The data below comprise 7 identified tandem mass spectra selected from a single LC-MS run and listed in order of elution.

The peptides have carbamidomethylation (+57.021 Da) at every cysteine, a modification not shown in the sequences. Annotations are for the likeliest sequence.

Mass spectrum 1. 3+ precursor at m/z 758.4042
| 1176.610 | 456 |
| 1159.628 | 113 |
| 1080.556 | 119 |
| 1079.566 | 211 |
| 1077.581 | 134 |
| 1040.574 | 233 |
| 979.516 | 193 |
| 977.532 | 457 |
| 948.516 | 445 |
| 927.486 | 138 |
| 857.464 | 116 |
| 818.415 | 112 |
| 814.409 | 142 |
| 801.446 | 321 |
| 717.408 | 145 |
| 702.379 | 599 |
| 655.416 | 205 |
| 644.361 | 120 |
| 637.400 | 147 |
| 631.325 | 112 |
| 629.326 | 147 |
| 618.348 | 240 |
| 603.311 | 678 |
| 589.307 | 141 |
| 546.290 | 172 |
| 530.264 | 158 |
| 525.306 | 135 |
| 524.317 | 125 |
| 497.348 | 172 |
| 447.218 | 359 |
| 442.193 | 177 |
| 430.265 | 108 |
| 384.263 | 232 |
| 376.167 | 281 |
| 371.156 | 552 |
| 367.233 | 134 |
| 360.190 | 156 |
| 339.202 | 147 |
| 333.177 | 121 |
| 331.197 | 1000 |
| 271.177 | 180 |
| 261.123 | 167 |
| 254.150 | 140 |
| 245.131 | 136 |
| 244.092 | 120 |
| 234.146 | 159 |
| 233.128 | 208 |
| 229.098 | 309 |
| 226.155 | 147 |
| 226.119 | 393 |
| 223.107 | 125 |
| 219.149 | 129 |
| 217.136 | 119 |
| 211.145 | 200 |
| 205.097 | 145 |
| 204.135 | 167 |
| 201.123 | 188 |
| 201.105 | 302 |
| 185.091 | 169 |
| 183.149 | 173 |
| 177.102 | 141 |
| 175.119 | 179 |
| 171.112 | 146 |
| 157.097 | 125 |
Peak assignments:
| m/z | ion |
|---|---|
| 157.097 | y3-H2O++ |
| 171.112 | b2+ |
| 234.146 | y2+ |
| 331.197 | y3+ |
| 360.190 | int. PYV |
| 430.265 | y4+ |
| 603.311 | y11-H2O++ |
| 618.348 | y6+ |
| 717.408 | y7+ |
| 977.532 | y9+ |
| 1080.556 | y20++ |
| 1159.628 | y11-CH4SO+ |
Interpretation: LGFGSFVDKVVM[Oxidation]PYVSTVPSK (90%)
Modified residues: oxidation on M12
Error: +4.1 ppm
Explained intensity: 25%
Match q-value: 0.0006
Organism: Dreissena polymorpha

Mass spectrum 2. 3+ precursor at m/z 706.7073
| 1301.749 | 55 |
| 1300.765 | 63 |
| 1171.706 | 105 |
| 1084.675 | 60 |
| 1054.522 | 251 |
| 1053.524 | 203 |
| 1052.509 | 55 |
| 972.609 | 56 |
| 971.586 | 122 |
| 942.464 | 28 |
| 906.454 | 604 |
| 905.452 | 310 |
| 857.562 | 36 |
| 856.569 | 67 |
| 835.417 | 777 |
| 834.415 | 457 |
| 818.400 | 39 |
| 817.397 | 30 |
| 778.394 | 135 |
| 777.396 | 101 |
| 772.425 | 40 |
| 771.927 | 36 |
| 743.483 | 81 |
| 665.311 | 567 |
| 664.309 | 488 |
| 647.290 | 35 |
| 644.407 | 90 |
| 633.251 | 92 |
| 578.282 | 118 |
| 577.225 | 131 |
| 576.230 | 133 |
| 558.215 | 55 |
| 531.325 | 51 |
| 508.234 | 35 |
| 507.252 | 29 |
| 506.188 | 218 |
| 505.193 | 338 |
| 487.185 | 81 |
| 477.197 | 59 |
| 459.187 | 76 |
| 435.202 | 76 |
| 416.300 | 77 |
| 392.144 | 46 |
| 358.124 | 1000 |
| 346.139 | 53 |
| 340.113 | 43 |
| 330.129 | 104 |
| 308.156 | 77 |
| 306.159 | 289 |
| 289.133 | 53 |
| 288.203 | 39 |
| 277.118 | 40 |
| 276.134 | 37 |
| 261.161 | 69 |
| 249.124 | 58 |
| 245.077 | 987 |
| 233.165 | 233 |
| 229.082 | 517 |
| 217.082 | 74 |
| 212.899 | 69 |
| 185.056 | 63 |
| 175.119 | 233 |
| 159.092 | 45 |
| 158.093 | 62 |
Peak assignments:
| m/z | ion |
|---|---|
| 158.093 | y1-NH3+ |
| 175.119 | y1+ |
| 233.165 | a2+ |
| 261.161 | b2+ |
| 288.203 | y2+ |
| 416.300 | y3+ |
| 531.325 | y4+ |
| 644.407 | y5+ |
| 743.483 | y6+ |
| 771.927 | y14++ |
| 772.425 | y14++ iso1 |
| 856.569 | y7+ |
| 971.586 | y8+ |
| 1084.675 | y9+ |
| 1171.706 | y10+ |
| 1300.765 | y11+ |
Interpretation: LFEGEGGQESLDLVLDKLR (90%)
Modified residues: none
Error: -0.2 ppm
Explained intensity: 13%
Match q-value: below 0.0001
Organism: Dreissena polymorpha

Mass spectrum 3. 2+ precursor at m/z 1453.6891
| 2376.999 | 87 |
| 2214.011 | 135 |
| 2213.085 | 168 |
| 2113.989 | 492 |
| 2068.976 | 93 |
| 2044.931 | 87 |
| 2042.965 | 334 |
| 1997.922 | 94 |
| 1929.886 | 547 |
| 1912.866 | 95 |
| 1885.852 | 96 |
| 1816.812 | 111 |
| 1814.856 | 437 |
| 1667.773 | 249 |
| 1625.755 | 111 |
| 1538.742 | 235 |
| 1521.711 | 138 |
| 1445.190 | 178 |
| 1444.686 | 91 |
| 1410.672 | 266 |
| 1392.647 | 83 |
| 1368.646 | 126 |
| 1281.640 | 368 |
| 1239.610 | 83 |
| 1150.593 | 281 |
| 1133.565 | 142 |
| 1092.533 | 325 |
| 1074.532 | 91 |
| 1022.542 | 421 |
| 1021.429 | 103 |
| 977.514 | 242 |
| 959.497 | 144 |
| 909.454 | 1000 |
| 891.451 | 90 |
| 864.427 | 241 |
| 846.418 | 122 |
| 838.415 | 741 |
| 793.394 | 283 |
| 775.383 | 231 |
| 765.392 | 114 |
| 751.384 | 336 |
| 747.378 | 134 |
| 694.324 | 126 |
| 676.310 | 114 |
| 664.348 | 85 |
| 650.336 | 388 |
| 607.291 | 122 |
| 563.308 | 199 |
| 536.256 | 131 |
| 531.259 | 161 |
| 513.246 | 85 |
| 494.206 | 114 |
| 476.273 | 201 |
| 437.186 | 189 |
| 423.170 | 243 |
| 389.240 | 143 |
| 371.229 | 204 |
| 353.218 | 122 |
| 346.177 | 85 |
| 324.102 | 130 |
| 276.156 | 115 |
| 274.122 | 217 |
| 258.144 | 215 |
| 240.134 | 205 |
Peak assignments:
| m/z | ion |
|---|---|
| 240.134 | b2-H2O+ |
| 258.144 | b2+ |
| 274.122 | int. LC |
| 276.156 | y2+ |
| 324.102 | int. CY |
| 353.218 | b3-H2O+ |
| 371.229 | b3+ |
| 389.240 | y3+ |
| 423.170 | int. CYV |
| 437.186 | int. LCY |
| 476.273 | y4+ |
| 494.206 | int. CYVA |
| 513.246 | b4-H2O+ |
| 531.259 | b4+ |
| 536.256 | int. LCYV |
| 563.308 | y5+ |
| 650.336 | y6+ |
| 676.310 | b5-H2O+ |
| 694.324 | b5+ |
| 751.384 | y7+ |
| 765.392 | a6+ |
| 775.383 | b6-H2O+ |
| 793.394 | b6+ |
| 838.415 | y8+ |
| 846.418 | b7-H2O+ |
| 864.427 | b7+ |
| 891.451 | y9-H2O+ |
| 909.454 | y9+ |
| 959.497 | b8-H2O+ |
| 977.514 | b8+ |
| 1022.542 | y10+ |
| 1074.532 | b9-H2O+ |
| 1092.533 | b9+ |
| 1133.565 | y11-NH3+ |
| 1150.593 | y11+ |
| 1239.610 | b10+ |
| 1281.640 | y12+ |
| 1368.646 | b11+ |
| 1410.672 | y13+ |
| 1444.686 | parent-H2O++ |
| 1445.190 | parent-NH3++ |
| 1521.711 | y14-NH3+ |
| 1538.742 | y14+ |
| 1625.755 | b13+ |
| 1667.773 | y15+ |
| 1814.856 | y16+ |
| 1912.866 | y17-NH3+ |
| 1929.886 | y17+ |
| 1997.922 | b16+ |
| 2042.965 | y18+ |
| 2068.976 | b17+ |
| 2113.989 | y19+ |
| 2213.085 | y20+ |
Interpretation: EKLCYVALDFEQEMQIASTSSSLEK (99%)
Modified residues: only the fixed ones
Error: -3.1 ppm
Explained intensity: 92%
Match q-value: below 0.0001
Organism: Dreissena polymorpha

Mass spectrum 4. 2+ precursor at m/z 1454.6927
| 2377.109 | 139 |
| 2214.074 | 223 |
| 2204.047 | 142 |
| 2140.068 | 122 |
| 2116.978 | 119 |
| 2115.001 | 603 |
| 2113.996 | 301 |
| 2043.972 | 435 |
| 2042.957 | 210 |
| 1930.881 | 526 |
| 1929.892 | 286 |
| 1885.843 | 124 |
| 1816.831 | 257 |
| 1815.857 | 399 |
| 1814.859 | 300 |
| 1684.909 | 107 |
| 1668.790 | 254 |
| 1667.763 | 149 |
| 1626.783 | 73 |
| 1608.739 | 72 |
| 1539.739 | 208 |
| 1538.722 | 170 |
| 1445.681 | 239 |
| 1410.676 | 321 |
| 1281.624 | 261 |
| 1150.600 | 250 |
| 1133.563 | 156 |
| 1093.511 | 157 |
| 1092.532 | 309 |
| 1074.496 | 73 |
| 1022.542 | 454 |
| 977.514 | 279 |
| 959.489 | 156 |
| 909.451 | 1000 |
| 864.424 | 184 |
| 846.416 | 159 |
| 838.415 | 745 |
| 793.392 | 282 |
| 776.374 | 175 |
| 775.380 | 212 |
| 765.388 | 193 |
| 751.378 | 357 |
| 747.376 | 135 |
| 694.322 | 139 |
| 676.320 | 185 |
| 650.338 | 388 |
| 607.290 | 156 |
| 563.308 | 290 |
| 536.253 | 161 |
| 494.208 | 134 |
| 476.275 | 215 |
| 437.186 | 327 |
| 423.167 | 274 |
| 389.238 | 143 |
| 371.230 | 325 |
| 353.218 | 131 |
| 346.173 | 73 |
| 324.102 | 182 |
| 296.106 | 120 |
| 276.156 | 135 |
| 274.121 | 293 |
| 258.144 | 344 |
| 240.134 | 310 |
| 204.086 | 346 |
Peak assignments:
| m/z | ion |
|---|---|
| 240.134 | b2-H2O+ |
| 258.144 | b2+ |
| 274.121 | int. LC |
| 276.156 | y2+ |
| 296.106 | int. CY-CO |
| 324.102 | int. CY |
| 353.218 | b3-H2O+ |
| 371.230 | b3+ |
| 389.238 | y3+ |
| 423.167 | int. CYV |
| 437.186 | int. LCY |
| 476.275 | y4+ |
| 494.208 | int. CYVA |
| 536.253 | int. LCYV |
| 563.308 | y5+ |
| 650.338 | y6+ |
| 676.320 | b5-H2O+ |
| 694.322 | b5+ |
| 751.378 | y7+ |
| 775.380 | b6-H2O+ |
| 776.374 | b6-NH3+ |
| 793.392 | b6+ |
| 838.415 | y8+ |
| 846.416 | b7-H2O+ |
| 864.424 | b7+ |
| 909.451 | y9+ |
| 959.489 | b8-H2O+ |
| 977.514 | b8+ |
| 1022.542 | y10+ |
| 1092.532 | b9+ |
| 1133.563 | y11-NH3+ |
| 1150.600 | y11+ |
| 1445.681 | parent-H2O++ |
| 1816.831 | y16+ |
Interpretation: EKLCYVALDFDQEM[Oxidation]QIASTSSSLEK (90%)
Modified residues: oxidation on M14
Error: +6.5 ppm
Explained intensity: 58%
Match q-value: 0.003
Organism: Dreissena polymorpha

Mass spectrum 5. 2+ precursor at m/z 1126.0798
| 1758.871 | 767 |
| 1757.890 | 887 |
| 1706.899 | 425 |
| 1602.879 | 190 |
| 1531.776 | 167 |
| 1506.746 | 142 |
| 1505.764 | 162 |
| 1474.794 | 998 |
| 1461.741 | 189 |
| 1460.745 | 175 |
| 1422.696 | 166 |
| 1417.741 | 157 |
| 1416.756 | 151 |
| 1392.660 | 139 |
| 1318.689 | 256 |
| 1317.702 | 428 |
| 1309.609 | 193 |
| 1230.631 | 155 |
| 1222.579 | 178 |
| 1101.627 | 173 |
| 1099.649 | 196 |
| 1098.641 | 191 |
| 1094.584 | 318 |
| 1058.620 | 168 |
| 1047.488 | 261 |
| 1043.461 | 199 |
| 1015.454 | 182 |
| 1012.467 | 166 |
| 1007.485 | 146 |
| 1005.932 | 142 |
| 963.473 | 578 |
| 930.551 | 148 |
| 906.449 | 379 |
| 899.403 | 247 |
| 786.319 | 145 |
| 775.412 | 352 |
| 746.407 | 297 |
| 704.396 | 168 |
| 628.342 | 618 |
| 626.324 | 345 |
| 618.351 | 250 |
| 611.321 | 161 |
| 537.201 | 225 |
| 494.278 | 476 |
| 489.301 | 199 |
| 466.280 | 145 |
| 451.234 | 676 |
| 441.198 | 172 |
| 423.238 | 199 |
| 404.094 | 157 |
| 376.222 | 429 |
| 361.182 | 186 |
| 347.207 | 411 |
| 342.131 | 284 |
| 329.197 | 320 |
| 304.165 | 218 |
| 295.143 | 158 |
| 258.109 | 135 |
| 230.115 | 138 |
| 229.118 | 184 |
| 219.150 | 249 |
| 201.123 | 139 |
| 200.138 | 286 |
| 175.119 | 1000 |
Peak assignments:
| m/z | ion |
|---|---|
| 200.138 | b2+ |
| 329.197 | b3-H2O+ |
| 342.131 | int. PED |
| 347.207 | b3+ |
| 376.222 | y3+ |
| 423.238 | int. KFF |
| 441.198 | int. PEDV |
| 466.280 | a4+ |
| 489.301 | y4+ |
| 494.278 | b4+ |
| 618.351 | y5+ |
| 746.407 | y6+ |
| 1101.627 | y9+ |
| 1317.702 | y11+ |
| 1392.660 | b12+ |
| 1416.756 | y12+ |
| 1505.764 | b13+ |
| 1531.776 | y13+ |
| 1757.890 | y15+ |
Interpretation: AKFFPEDVSEELIQEITQK (99%)
Modified residues: none
Error: +1.4 ppm
Explained intensity: 31%
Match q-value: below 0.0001
Organism: Dreissena polymorpha

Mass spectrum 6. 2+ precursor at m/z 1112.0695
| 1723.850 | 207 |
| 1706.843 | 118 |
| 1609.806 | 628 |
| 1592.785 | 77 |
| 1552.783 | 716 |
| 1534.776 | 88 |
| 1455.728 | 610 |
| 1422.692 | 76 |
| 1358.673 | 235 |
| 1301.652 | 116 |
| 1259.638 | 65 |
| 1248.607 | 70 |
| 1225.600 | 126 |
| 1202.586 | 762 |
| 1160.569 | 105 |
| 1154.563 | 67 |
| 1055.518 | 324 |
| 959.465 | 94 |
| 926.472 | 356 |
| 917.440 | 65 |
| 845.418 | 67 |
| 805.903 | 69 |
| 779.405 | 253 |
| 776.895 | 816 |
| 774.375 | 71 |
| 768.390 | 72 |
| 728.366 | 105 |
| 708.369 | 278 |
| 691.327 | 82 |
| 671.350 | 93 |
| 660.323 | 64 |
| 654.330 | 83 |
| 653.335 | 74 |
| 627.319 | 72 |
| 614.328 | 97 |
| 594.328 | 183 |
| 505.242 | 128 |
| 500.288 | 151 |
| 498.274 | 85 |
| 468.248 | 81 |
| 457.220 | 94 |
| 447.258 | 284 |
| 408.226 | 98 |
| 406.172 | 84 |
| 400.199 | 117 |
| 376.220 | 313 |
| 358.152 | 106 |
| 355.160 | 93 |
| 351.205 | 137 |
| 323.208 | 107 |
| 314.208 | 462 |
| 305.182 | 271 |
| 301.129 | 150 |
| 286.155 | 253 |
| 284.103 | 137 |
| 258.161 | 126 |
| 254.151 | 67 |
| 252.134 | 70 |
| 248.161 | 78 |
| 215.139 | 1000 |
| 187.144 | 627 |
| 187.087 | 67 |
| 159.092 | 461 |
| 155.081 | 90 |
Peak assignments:
| m/z | ion |
|---|---|
| 155.081 | int. GP |
| 159.092 | immonium W |
| 187.144 | a2+ |
| 215.139 | b2+ |
| 248.161 | y2+ |
| 252.134 | int. GPP |
| 254.151 | int. PGV |
| 258.161 | int. VW-CO |
| 286.155 | int. VW |
| 301.129 | int. WN |
| 305.182 | y3+ |
| 314.208 | b3+ |
| 351.205 | int. PPGV |
| 358.152 | int. WNG |
| 376.220 | y4+ |
| 400.199 | int. VWN |
| 447.258 | y5+ |
| 457.220 | int. VWNG |
| 498.274 | int. PPGVF |
| 500.288 | b4+ |
| 594.328 | y6+ |
| 614.328 | b5+ |
| 627.319 | int. PPGVFE |
| 654.330 | b6-NH3+ |
| 671.350 | b6+ |
| 708.369 | y7+ |
| 728.366 | y14++ |
| 776.895 | y15++ |
| 779.405 | y8+ |
| 926.472 | y9+ |
| 1055.518 | y10+ |
| 1202.586 | y11+ |
| 1301.652 | y12+ |
| 1358.673 | y13+ |
| 1455.728 | y14+ |
| 1534.776 | y15-H2O+ |
| 1552.783 | y15+ |
| 1592.785 | y16-NH3+ |
| 1609.806 | y16+ |
| 1723.850 | y17+ |
Interpretation: TIVWNGPPGVFEFANFAAGTK (99%)
Modified residues: none
Error: +3.8 ppm
Explained intensity: 84%
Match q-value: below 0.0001
Organism: Dreissena polymorpha

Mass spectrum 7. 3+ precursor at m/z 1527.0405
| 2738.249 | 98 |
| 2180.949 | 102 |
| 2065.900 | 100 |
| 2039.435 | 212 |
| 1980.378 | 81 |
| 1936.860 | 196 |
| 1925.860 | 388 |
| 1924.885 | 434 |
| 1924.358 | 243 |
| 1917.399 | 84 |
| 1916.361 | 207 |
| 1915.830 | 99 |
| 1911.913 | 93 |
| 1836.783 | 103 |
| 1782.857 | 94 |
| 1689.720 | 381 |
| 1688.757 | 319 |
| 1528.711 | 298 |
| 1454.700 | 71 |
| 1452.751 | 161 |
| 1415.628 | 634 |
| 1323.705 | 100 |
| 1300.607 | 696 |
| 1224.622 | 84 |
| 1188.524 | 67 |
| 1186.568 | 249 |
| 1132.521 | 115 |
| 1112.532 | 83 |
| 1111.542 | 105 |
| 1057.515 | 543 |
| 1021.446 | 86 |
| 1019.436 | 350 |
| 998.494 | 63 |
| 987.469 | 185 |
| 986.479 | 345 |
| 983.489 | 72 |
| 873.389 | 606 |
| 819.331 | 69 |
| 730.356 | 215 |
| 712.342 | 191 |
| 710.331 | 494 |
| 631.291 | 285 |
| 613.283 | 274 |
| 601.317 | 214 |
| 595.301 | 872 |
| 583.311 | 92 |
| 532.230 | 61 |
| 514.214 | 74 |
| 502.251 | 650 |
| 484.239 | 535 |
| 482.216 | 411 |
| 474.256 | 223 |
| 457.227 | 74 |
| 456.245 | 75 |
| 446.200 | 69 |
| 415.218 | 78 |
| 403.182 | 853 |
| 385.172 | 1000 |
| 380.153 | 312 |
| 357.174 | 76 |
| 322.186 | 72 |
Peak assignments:
| m/z | ion |
|---|---|
| 322.186 | y2+ |
| 415.218 | int. SVVE |
| 456.245 | int. LVEN |
| 482.216 | y3+ |
| 595.301 | y4+ |
| 710.331 | y5+ |
| 873.389 | y6+ |
| 986.479 | y7+ |
| 1057.515 | y8+ |
| 1186.568 | y9+ |
| 1300.607 | y10+ |
| 1415.628 | y11+ |
| 1528.711 | y12+ |
| 1688.757 | y13+ |
Interpretation: VSDSVVEPYNATLSVHQLVENTDETYCIDNEALYDICFR (90%)
Modified residues: only the fixed ones
Error: +3.4 ppm
Explained intensity: 37%
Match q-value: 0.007
Organism: Dreissena polymorpha

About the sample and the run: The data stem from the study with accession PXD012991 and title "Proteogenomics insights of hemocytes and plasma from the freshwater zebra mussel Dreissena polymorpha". Organism(s): Dreissena polymorpha. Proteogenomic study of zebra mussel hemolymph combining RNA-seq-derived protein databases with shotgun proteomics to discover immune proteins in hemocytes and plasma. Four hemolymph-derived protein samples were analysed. Digestion of the proteins employed trypsin. The mass spectrometer was Q Exactive.